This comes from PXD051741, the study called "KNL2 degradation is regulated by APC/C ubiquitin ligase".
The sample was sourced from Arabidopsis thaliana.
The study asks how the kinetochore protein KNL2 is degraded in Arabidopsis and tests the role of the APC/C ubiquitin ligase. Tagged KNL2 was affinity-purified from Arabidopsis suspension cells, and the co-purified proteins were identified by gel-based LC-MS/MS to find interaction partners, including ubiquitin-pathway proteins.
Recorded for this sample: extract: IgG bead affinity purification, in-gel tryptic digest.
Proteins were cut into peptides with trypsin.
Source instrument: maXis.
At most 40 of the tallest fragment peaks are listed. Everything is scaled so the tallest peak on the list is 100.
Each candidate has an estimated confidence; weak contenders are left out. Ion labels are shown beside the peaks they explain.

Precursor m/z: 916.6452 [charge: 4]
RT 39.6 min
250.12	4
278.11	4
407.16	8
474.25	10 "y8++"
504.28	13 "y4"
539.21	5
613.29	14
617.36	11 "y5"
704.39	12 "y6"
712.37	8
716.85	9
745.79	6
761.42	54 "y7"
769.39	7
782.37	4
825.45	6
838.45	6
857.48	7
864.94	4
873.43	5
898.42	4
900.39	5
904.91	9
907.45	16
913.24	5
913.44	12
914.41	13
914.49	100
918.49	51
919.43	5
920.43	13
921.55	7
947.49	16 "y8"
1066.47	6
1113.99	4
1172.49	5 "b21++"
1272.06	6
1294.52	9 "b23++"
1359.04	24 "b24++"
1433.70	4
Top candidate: GESSDKAPEEDPVQEKEEDDEDEEWGSLESLR (confidence 0.60)